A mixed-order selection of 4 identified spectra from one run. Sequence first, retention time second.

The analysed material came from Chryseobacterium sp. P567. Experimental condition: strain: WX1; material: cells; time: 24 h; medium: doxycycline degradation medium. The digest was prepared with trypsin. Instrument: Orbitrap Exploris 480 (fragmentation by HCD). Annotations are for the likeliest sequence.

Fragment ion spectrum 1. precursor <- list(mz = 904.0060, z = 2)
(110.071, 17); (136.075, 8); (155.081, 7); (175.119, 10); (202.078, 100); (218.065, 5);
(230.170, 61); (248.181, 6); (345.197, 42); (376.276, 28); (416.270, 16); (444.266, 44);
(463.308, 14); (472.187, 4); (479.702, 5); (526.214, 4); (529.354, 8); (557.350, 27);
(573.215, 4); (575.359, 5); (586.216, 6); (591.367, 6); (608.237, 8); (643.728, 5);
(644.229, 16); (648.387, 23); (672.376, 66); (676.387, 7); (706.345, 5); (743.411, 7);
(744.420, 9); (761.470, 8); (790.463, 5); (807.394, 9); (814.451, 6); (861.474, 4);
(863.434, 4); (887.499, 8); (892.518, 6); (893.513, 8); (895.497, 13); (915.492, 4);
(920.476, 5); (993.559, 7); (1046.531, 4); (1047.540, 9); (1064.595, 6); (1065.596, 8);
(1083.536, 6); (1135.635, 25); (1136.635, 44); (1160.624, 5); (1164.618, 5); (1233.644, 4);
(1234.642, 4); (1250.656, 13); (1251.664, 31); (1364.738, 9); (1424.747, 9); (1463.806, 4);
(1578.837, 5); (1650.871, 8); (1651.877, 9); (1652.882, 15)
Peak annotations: {"y1": 376.28, "y2": 463.31, "y3": 591.37, "y4": 648.39, "y5": 761.47, "y6": 892.52, "y7": 993.56, "y8": 1064.60, "y9": 1135.64, "y10": 1250.66, "b1": 345.20, "b2": 444.27, "b3": 557.35, "b4": 672.38, "b5": 743.41, "b6": 814.45, "b7": 915.49, "b8": 1046.53, "y10-NH3": 1233.64, "a2": 416.27, "a3": 529.35, "a7": 887.50, "p-NH3^2+": 895.50, "whole tag": 230.17, "y8 isotope": 1065.60, "y10-NH3 isotope": 1234.64}
Match: (+229.16)-DVIN(+0.98)AATMIGQSK(+229.16)
Probability: 99%
Could also be: nothing close
Retention time: 33.1 min

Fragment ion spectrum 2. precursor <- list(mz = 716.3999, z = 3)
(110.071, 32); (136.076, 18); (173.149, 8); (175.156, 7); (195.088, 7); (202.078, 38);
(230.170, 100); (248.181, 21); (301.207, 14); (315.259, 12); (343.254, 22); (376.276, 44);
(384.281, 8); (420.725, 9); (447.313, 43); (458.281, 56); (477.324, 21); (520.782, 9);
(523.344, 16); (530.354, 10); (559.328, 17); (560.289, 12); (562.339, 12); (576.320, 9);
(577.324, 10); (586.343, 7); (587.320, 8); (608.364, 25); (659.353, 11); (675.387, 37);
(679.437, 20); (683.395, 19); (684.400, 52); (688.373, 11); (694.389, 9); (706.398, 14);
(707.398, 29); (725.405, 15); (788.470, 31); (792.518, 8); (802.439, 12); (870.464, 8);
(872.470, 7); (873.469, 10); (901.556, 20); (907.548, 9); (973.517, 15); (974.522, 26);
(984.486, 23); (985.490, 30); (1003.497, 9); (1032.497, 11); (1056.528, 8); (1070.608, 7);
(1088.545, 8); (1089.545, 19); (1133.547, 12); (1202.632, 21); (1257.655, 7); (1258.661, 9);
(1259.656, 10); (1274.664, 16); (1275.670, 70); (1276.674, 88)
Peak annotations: {"y1": 376.28, "y2": 477.32, "y3": 608.36, "y5": 802.44, "y7": 1032.50, "y8": 1133.55, "b4": 576.32, "b5": 675.39, "b6": 788.47, "b7": 901.56, "imm. H": 110.07, "whole tag": 230.17}
Match: (+229.16)-STTGVILLTN(+0.98)DGHMTK(+229.16)
Probability: 95%
Could also be: nothing close
Retention time: 32.6 min

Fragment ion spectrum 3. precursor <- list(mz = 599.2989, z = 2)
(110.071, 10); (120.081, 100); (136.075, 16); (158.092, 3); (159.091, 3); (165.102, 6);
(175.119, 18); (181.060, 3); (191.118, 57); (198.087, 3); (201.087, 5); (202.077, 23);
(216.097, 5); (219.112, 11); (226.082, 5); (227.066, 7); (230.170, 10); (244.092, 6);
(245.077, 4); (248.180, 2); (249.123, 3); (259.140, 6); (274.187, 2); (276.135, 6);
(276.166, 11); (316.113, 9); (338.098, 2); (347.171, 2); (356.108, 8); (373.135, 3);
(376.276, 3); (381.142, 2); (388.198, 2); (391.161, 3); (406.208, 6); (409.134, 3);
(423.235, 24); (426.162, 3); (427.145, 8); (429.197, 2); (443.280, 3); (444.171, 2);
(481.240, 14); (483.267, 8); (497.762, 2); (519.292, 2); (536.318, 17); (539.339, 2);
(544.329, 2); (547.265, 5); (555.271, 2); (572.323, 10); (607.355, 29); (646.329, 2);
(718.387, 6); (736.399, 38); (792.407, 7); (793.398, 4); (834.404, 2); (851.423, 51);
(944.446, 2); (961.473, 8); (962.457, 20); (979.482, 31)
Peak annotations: {"y1": 175.12, "y2": 276.17, "y3": 423.24, "y4": 536.32, "y5": 607.36, "y6": 736.40, "y7": 851.42, "y8": 979.48, "b2": 219.11, "b3": 347.17, "y1-NH3": 158.09, "y2-NH3": 259.14, "y3-NH3": 406.21, "y4-NH3": 519.29, "y6-H2O": 718.39, "y7-NH3": 834.40, "y8-H2O": 961.47, "y8-NH3": 962.46, "y8-H2O^2+": 481.24, "y9-NH3^2+": 555.27, "a2": 191.12, "EA internal": 201.09, "QD-CO internal": 216.10, "DE-H2O internal": 227.07, "QD internal": 244.09, "DE internal": 245.08, "FT internal": 249.12, "FQ internal": 276.14, "DEA internal": 316.11, "QDE internal": 373.14, "FQD internal": 391.16, "DEAL internal": 429.20, "QDEA internal": 444.17, "imm. F": 120.08}
Match: AFQDEALFTR
Probability: 99%
Could also be: nothing close
Retention time: 28.0 min

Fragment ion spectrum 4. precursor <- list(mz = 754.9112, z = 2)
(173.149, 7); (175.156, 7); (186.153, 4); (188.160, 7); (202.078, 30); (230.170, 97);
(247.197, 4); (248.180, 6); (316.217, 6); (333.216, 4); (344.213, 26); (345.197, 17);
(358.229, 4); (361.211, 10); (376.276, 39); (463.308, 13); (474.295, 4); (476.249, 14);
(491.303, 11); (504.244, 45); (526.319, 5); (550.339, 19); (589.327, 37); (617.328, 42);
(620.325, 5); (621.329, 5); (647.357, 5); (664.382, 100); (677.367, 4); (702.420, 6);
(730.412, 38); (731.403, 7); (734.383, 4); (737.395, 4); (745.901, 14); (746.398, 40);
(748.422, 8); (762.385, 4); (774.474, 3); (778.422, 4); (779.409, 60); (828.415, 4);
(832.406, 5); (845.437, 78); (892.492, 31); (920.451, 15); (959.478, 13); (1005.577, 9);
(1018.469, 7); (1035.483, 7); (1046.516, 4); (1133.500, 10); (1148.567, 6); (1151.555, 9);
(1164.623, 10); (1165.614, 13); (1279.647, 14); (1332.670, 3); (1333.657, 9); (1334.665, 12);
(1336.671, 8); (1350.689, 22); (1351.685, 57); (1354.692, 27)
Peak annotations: {"y1": 376.28, "y2": 463.31, "y3": 550.34, "y4": 664.38, "y5": 779.41, "y6": 892.49, "y7": 1005.58, "y8": 1165.61, "b1": 344.21, "b2": 504.24, "b3": 617.33, "b4": 730.41, "b5": 845.44, "b6": 959.48, "b7": 1046.52, "y4-NH3": 647.36, "y5-NH3": 762.39, "b5-NH3": 828.42, "a1": 316.22, "a2": 476.25, "a3": 589.33, "a4": 702.42, "p-H2O^2+": 745.90, "p-NH3^2+": 746.40, "whole tag": 230.17}
Match: (+229.16)-NC(+57.02)ILN(+0.98)NSSK(+229.16)
Probability: 99%
Could also be: nothing close
Retention time: 22.8 min